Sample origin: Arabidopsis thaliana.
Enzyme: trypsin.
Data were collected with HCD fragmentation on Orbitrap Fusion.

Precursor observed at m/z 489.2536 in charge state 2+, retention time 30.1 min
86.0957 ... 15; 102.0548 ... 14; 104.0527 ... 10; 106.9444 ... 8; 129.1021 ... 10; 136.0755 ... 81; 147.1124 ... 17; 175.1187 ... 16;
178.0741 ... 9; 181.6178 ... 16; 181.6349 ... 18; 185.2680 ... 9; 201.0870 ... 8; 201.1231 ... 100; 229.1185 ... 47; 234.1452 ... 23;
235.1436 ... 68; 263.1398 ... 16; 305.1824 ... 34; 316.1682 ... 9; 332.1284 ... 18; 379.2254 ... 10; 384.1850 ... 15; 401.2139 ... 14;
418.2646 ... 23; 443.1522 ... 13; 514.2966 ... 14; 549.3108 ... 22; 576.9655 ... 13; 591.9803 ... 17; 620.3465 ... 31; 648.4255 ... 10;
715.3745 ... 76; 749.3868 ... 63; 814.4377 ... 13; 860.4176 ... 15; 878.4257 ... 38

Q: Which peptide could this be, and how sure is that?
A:
#1 VEEAMLASK - high, 99%

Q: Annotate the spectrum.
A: 86.0957: imm L/I | 102.0548: imm E | 104.0527: imm M | 129.1021: y1-18 | 147.1124: y1 | 201.0870: internal-EA | 201.1231: a2 | 229.1185: b2 | 234.1452: y2 | 305.1824: y3 | 316.1682: internal-AML | 332.1284: internal-EAM | 418.2646: y4 | 549.3108: y5 | 620.3465: y6 | 749.3868: y7 | 860.4176: y8-18 | 878.4257: y8
Further peaks fit a co-eluting peptide: YVSNLPER, charge 2, m/z 489.26; its peaks: 175.1187: y1 | 263.1398: b2 | 401.2139: y3 | 514.2966: y4 | 715.3745: y6 | 814.4377: y7